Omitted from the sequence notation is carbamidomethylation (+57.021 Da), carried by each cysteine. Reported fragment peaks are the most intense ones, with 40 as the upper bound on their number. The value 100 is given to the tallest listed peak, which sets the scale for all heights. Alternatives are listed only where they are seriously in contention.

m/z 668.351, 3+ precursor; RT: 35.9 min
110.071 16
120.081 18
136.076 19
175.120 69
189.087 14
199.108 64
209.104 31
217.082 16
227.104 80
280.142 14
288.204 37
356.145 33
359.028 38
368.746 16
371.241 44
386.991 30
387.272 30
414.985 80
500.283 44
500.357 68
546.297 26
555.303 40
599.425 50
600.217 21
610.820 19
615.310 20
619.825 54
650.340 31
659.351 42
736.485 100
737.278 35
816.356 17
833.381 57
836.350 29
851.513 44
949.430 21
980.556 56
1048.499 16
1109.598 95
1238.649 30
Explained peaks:
736.49 → y6
1109.60 → y9
227.10 → int PE
175.12 → y1
500.36 → y4
199.11 → int PE-CO
980.56 → y8
619.83 → y10++
599.43 → y5
851.51 → y7
659.35 → y11-H2O++
555.30 → y9++
288.20 → y2
737.28 → int PEEEDH
356.15 → int PEE
1238.65 → y10
387.27 → y3
546.30 → y9-H2O++
600.22 → int PEEED
610.82 → y10-H2O++
110.07 → imm. H
368.75 → y6++
Candidates:
  [+42.0106]-LVRADAPEEEDHVLVLR (90%)
Modifications: acetylation on the N-terminus
Chemical formula: C87H143N25O29
Explained intensity: 66%
Bond coverage: 10 of 16
Source protein: Protein disulfide-isomerase (P4HB, P07237)
Taxon: Homo sapiens
Observed mass: 2002.031 Da
Residues whose order the peaks leave open: L1-P7

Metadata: The sample originates from Homo sapiens. Fragment ions were generated by HCD.